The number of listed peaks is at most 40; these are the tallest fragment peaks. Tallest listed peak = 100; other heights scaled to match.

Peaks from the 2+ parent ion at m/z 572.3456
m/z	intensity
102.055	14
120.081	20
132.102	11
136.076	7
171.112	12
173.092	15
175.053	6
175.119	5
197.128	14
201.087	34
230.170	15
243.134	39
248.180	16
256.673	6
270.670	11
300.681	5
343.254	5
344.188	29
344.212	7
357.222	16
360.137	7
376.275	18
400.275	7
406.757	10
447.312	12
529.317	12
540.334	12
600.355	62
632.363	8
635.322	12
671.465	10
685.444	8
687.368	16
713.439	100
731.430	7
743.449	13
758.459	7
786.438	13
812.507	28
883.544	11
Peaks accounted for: 132.102 = y1 +L, 400.275 = b2 +[+229.1629]-AV, 529.317 = b3 +E, 600.355 = b4 +A, 713.439 = b5 +I, 812.507 = b6 +V, 883.544 = b7 +A, 243.134 = y2-18, 685.444 = a5, 171.112 = int VA, 173.092 = int EA-28, 201.087 = int EA, 102.055 = imm. E, 230.170 = intact tag
Candidates:
1) [+229.1629]-AVEAIVAEL (99%)
Formula: C49[13C]4H91N10[15N]O16; Theoretical neutral mass: 1142.6750 Da; Error: +1.5 ppm; Intensity explained: 56%; Protein: Chaperonin GroEL (groL, A0A6P1ZMB9); Location: 122-130; Taxon: Oceanidesulfovibrio marinus; Observed mass: 1142.677 Da

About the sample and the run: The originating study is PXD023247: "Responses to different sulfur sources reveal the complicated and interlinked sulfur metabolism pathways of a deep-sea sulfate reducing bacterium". This one is from Oceanidesulfovibrio marinus. The sample: run type: fraction series; strain: CS1; material: cells. The peptides come from proteins digested with trypsin. Fragment spectra were generated by HCD and measured on Q Exactive Plus.